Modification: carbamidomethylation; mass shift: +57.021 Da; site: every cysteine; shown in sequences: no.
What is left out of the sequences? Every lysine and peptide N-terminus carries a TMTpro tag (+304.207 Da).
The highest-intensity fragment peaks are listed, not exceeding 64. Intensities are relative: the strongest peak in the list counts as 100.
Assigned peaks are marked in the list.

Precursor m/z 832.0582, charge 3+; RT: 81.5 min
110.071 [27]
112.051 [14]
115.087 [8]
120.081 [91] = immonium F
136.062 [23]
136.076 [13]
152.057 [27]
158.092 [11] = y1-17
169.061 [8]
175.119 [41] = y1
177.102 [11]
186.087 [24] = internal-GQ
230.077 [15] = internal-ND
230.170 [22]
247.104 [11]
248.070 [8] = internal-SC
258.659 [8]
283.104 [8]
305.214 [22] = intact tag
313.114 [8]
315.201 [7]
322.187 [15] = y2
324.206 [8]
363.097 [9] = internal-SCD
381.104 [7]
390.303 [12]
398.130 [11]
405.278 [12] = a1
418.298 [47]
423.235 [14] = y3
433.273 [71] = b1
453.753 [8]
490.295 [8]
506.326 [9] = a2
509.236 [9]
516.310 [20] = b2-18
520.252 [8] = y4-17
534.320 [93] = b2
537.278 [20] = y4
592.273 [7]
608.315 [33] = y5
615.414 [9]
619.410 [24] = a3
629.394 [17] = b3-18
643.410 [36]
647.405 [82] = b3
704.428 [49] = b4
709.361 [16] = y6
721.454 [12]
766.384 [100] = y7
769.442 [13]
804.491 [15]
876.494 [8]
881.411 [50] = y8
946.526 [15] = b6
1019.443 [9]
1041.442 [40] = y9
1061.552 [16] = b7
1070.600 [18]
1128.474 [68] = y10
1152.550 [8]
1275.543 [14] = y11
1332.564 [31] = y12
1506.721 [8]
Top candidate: QTLGQNDTGFSCDGTANTFR
Estimated probability: 99%
Modified residues: only the fixed ones
Chemical formula: C97[13C]7H161N29[15N]2O38S
Monoisotopic mass: 2493.1515 Da
Mass error: +0.5 ppm
Intensity explained: 70%
Bond coverage: 18 of 19
From protein: BTB/POZ domain-containing protein 1 (BTBD1, Q9H0C5)
Residues: 389-408
Order not shown by the fragments: Q5-N6

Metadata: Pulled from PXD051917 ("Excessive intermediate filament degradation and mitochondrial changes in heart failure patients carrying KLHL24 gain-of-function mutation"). The sample comes from Homo sapiens. Enzymatic digestion was performed using trypsin. Acquired on Orbitrap Exploris 480 with HCD.